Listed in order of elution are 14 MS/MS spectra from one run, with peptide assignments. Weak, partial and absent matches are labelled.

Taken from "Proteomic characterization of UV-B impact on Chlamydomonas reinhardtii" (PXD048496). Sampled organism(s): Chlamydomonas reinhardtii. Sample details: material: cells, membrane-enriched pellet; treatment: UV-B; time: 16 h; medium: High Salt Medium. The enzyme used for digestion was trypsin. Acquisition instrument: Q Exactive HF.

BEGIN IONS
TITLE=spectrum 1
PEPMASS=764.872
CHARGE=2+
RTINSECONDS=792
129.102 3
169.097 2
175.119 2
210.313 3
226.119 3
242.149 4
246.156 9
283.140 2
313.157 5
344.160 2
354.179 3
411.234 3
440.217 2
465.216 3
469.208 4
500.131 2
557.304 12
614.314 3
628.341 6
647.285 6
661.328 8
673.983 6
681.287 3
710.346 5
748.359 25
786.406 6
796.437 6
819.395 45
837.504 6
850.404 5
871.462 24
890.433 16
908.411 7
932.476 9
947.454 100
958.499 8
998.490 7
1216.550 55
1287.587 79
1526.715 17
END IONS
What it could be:
1. AAVAD(-h2o)ATGAASSAAADAR	70%
2. AAVADAT(-h2o)GAASSAAADAR	15%
Localization is not certain.
Identified fragments, assuming the first: 175.119: y1+; 242.149: b3+; 246.156: y2+; 344.160: y3-NH3+; 661.328: y7+; 710.346: b9+; 748.359: y8+; 819.395: y9+; 850.404: b11-H2O+; 890.433: y10+; 947.454: y11+; 1216.550: y14+; 1287.587: y15+

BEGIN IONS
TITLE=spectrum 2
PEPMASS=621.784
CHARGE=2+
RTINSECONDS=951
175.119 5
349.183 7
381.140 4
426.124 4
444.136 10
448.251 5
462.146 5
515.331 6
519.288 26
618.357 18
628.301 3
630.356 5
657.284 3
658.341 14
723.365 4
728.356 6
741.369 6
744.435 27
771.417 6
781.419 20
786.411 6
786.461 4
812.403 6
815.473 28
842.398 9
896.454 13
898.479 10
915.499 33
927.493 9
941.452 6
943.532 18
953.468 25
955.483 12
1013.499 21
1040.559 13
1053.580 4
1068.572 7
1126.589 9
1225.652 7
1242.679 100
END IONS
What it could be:
1. (fo)-SSSGDYVAVSSR	85%
2. other	15%
Identified fragments: 175.119: y1+; 349.183: y3+; 444.136: b5-H2O+; 448.251: y4+; 462.146: b5+; 519.288: y5+; 618.357: y6+; 781.419: y7+; 896.454: y8+; 953.468: y9+

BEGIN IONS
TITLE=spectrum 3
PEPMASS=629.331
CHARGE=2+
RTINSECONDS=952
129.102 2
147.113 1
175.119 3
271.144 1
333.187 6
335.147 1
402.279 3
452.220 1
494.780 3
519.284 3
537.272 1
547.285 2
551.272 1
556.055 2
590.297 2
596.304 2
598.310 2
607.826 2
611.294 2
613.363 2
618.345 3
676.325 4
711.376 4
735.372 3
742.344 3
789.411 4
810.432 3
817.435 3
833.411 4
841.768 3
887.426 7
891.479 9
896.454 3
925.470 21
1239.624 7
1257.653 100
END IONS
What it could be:
1. (fo)-RGQVLEVDGTR	75%
2. other	25%
Identified fragments: 175.119: y1+; 333.187: y3+; 452.220: b4-NH3+; 547.285: y5+; 676.325: y6+; 711.376: b6+; 789.411: y7+; 925.470: b8+; 1257.653: precursor+

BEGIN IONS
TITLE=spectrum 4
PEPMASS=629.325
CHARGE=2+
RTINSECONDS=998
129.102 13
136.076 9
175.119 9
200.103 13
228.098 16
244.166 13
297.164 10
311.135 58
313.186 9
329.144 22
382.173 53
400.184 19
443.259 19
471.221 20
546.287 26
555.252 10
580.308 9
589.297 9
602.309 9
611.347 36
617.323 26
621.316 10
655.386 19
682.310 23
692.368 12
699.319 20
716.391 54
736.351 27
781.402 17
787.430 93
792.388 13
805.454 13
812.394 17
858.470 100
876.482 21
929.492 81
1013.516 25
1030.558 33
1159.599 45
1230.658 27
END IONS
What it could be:
1. (fo)-GAATAAAVANTSPK	85%
2. other	15%
Identified fragments: 129.102: y1-H2O+; 200.103: a3+; 228.098: b3+; 244.166: y2+; 311.135: b4-H2O+; 313.186: y3-H2O+; 329.144: b4+; 382.173: b5-H2O+; 400.184: b5+; 471.221: b6+; 546.287: y5+; 617.323: y6+; 716.391: y7+; 787.430: y8+; 858.470: y9+; 929.492: y10+; 1013.516: y11-NH3+; 1030.558: y11+

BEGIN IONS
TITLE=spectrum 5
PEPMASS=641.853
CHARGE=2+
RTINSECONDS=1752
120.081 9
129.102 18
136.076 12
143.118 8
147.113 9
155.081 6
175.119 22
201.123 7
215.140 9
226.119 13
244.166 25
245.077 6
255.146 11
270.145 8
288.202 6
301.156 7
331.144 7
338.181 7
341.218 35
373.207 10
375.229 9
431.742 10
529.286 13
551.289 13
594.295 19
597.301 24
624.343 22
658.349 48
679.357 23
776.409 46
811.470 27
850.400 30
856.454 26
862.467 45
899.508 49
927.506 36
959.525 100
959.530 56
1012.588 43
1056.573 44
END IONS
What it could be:
1. GPAPPPSNLLYR picked at isotope +1	99%
Identified fragments: 136.076: Imm-Y; 155.081: b2+; 175.119: y1+; 226.119: b3+; 338.181: y2+; 341.218: NLL internal; 431.742: y7++; 862.467: y7+; 959.530: y8+; 1056.573: y9+

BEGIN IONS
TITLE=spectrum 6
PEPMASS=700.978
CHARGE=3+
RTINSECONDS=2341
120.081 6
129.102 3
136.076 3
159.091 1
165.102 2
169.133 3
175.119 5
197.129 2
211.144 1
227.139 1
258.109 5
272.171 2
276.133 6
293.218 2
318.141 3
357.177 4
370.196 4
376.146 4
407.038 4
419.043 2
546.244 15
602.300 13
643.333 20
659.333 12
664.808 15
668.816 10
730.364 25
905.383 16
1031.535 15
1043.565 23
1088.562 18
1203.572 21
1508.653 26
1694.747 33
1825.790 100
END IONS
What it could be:
1. FQMSVINGDQNDAINC(cam)PR with a sodium ion in place of a proton (+21.982 Da) (unlocalised)	40%
2. other	60%
Identified fragments: 120.081: Imm-F; 175.119: y1+; 272.171: y2+; 276.133: b2+; 357.177: y6-NH3++; 546.244: y4+; 659.333: y5+; 730.364: y6+; 1508.653: y13+; 1694.747: y15+; 1825.790: y16+

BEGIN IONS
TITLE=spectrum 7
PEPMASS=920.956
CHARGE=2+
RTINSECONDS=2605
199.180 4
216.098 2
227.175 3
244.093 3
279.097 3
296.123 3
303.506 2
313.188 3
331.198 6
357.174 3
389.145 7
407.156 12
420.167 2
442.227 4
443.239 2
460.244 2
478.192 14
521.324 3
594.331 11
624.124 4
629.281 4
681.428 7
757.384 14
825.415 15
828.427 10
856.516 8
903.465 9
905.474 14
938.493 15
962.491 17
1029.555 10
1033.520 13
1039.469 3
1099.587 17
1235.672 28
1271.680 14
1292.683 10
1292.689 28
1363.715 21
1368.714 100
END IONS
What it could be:
1. (fo)-YSQAAGPSLIHEVEPSK	90%
Identified fragments: 279.097: b2+; 313.188: y3-H2O+; 331.198: y3+; 389.145: b3-H2O+; 407.156: b3+; 442.227: y4-H2O+; 460.244: y4+; 478.192: b4+; 825.415: y7+; 938.493: y8+; 1235.672: y11+; 1292.683: y12+; 1363.715: y13+

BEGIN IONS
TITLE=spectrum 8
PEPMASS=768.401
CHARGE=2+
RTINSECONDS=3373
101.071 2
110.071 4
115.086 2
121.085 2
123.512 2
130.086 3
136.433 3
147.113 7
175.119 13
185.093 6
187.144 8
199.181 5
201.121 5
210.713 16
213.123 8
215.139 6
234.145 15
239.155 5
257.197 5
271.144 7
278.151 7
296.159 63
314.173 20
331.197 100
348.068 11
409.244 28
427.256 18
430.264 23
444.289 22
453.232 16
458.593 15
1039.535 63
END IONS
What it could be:
1. (fo)-ALTLADGTTAYVPSK	90%
Identified fragments: 130.086: y1-NH3+; 147.113: y1+; 185.093: PS internal; 187.144: LT-CO internal; 213.123: b2+; 215.139: LT internal; 234.145: y2+; 296.159: b3-H2O+; 314.173: b3+; 331.197: y3+; 409.244: b4-H2O+; 427.256: b4+; 430.264: y4+

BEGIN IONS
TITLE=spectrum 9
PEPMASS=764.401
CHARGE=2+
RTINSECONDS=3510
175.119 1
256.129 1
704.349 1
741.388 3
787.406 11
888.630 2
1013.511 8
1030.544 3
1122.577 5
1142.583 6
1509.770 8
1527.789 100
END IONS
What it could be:
1. (fo)-INLESRPWISER	40%
2. other	60%
Identified fragments: 175.119: y1+; 256.129: b2+; 741.388: b6+; 787.406: y6+; 1013.511: y8-NH3+; 1030.544: y8+; 1527.789: precursor+

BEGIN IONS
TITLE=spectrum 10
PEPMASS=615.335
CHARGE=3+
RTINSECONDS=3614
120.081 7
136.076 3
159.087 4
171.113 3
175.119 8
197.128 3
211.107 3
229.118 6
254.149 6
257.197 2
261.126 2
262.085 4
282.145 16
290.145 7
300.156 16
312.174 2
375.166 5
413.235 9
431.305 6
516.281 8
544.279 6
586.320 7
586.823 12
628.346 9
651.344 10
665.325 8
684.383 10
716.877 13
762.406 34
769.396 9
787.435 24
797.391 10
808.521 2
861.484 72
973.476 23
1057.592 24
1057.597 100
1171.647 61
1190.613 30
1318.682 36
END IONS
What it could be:
1. (fo)-LSALIM(ox)NPVVESDKKR	85%
2. other	15%
Identified fragments: 175.119: y1+; 197.128: PV internal; 211.107: b2-H2O+; 229.118: b2+; 257.197: KK internal; 261.126: IM(ox) internal; 262.085: M(ox)N internal; 282.145: b3-H2O+; 300.156: b3+; 375.166: IM(ox)N internal; 413.235: b4+; 431.305: y3+; 586.320: y10++; 762.406: y6+; 769.396: b7-H2O+; 861.484: y7+; 1057.597: y9+; 1171.647: y10+; 1318.682: y11+

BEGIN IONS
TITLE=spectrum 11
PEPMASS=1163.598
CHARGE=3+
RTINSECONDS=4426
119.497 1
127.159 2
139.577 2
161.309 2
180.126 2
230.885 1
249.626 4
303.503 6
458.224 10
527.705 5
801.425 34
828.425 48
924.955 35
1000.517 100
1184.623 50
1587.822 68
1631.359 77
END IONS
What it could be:
1. RPAVLADGTYATQSAVAEVSSASALAATGAGSGPNLR picked at isotope +1	60%
2. other	40%
Identified fragments: 801.425: b16++; 828.425: y9+; 1000.517: y11+; 1184.623: y13+; 1587.822: y18+

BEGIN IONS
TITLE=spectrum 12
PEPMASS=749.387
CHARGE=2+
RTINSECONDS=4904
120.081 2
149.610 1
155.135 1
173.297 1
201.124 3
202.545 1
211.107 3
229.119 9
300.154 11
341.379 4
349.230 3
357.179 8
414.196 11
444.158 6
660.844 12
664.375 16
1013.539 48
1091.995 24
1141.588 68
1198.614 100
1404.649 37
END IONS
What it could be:
1. (fo)-SLAGGATTFALAYAR	40%
2. other	60%
Identified fragments: 120.081: Imm-F; 201.124: a2+; 211.107: b2-H2O+; 229.119: b2+; 300.154: b3+; 357.179: b4+; 414.196: b5+; 664.375: y6+; 1013.539: y9+; 1141.588: y11+; 1198.614: y12+

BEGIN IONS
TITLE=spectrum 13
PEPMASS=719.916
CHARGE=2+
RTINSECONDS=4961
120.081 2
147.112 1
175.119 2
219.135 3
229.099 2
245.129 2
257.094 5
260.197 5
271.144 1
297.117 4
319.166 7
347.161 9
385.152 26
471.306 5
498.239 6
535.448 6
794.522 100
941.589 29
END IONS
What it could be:
1. C(pyrocam)LQIFPVKPVVR	40%
2. other	60%
Identified fragments: 120.081: Imm-F; 175.119: y1+; 229.099: a2+; 245.129: FP internal; 257.094: b2+; 385.152: b3+; 498.239: b4+; 794.522: y7+; 941.589: y8+

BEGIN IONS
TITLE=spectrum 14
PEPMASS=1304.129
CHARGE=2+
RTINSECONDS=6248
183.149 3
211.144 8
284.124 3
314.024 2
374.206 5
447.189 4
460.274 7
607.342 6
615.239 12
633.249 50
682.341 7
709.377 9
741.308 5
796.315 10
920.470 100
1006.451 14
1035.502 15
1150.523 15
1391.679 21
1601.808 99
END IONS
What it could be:
1. PLYPGESFDPLGLADDPDTFAELK	90%
Identified fragments: 183.149: a2+; 211.144: b2+; 284.124: PGE internal; 374.206: b3+; 447.189: YPGE internal; 460.274: y4+; 607.342: y5+; 633.249: PGESFD internal; 920.470: y8+; 1006.451: b9+; 1035.502: y9+; 1150.523: y10+; 1391.679: y13+; 1601.808: y15+